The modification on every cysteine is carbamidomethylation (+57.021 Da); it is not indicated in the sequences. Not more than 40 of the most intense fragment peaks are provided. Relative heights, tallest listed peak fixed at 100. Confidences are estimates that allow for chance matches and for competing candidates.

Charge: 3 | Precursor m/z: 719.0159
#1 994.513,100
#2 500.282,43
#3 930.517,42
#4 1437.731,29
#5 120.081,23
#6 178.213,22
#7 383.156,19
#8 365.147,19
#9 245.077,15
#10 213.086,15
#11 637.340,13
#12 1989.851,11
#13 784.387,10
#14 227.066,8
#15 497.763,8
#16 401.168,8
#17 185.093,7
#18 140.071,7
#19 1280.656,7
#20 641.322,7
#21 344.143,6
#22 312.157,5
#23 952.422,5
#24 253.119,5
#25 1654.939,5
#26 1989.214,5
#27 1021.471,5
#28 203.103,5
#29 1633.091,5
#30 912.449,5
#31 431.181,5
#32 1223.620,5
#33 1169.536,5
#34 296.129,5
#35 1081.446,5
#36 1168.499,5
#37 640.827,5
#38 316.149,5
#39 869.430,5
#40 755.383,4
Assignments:
500.282: y4
637.340: y5
784.387: y6
994.513: y8
497.763: y8^2
1223.620: y10
1280.656: y11
640.827: y11^2
912.449: y16^2
930.517: y8-64
213.086: b2-18
401.168: b4-18
203.103: a2
316.149: internal-SID
344.143: internal-IDD
431.181: internal-SIDD
Peptide candidates: {"ETTSIDDLGTQPLM(+15.99)HPQQK": 0.90}
PTMs: oxidation on M14 | Precursor mass error: -0.2 ppm | Matched intensity: 55%

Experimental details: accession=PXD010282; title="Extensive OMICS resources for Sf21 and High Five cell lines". Species listed for the study: Spodoptera frugiperda and Trichoplusia ni. Sample conditions: strain: High Five; material: cells; extract: tryptic peptides, high pH reversed-phase prefractionated; method: MaxQuant Andromeda peak list, HCD FTMS. The proteins had been digested by trypsin. Where isotope peaks gave a fragment's charge, it was converted to its singly charged m/z.